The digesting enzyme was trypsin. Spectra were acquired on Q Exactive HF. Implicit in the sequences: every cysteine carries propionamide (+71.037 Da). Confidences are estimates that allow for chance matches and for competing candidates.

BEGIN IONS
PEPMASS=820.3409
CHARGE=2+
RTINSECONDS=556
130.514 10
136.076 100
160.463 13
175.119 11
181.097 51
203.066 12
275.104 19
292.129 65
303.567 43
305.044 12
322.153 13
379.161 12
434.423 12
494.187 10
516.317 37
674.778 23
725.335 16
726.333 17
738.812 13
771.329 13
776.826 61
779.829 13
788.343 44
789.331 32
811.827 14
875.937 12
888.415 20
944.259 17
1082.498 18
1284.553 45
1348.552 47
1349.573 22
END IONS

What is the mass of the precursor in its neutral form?
1638.667 Da, calculated as (m/z − 1.00728) × 2.

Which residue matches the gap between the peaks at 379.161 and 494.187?
The difference is 115.026, which corresponds to aspartate (D), residue mass 115.027.

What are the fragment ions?
136.076 = immonium Y, 292.129 = b2, 1348.552 = y12, 1284.553 = y12-CH4SO, 788.343 = precursor-CH4SO²⁺, 789.331 = y6, 674.778 = y12²⁺, 275.104 = b2-NH3, 1082.498 = y10-CH4SO, 725.335 = y6-CH4SO, 811.827 = precursor-NH3²⁺, 322.153 = y2, 738.812 = y13²⁺, 771.329 = y6-H2O, 203.066 = int. SD, 379.161 = b3, 175.119 = y1, 494.187 = b4

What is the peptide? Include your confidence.
YQSDSGNVSENHM(+15.99)R (confidence 99%)

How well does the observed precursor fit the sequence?
Theory gives m/z 820.3419; the error is then -1.2 ppm.

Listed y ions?
y1, y2, y6, y12 and y13.

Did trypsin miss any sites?
No missed sites.

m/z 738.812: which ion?
mz=738.812; ion=y13²⁺; description=the last 13 residues (QSDSGNVSENHMR), charge 2+